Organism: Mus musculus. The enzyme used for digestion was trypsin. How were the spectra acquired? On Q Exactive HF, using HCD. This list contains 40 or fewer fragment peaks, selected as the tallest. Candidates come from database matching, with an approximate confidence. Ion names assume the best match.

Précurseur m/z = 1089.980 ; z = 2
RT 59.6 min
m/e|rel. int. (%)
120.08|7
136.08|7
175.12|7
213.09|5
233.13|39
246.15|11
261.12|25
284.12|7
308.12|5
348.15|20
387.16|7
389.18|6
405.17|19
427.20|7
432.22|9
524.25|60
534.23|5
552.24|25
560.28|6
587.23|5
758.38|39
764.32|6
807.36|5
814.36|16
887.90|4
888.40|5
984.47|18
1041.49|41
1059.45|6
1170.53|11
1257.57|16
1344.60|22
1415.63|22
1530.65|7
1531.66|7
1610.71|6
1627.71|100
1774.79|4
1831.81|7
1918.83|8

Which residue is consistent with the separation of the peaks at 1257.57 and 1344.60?
They sit 87.03 apart, and that matches serine (S) (residue mass 87.03).

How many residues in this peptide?
21 residues long.

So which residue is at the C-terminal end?
The residue is arginine (R).

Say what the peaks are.
F immonium = 120.08 | Y immonium = 136.08 | y1 = 175.12 | int(PD) = 213.09 | a2 = 233.13 | y2 = 246.15 | b2 = 261.12 | int(PDA) = 284.12 | int(YSG) = 308.12 | b3 = 348.15 | b4-18 = 387.16 | int(SGFP) = 389.18 | b4 = 405.17 | y4 = 432.22 | a5 = 524.25 | b5-18 = 534.23 | b5 = 552.24 | y5 = 560.28 | int(PDASSE) = 587.23 | y7 = 758.38 | b7 = 764.32 | y16^2 = 814.36 | y17^2 = 887.90 | y17^2 13C = 888.40 | y9 = 984.47 | y10 = 1041.49 | y11 = 1170.53 | y12 = 1257.57 | y13 = 1344.60 | y14 = 1415.63 | y15 = 1530.65 | y15 13C = 1531.66 | y16 = 1627.71 | y17 = 1774.79 | y18 = 1831.81 | y19 = 1918.83

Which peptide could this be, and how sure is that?
PYSGFPDASSEGPEPTQGEAR 99%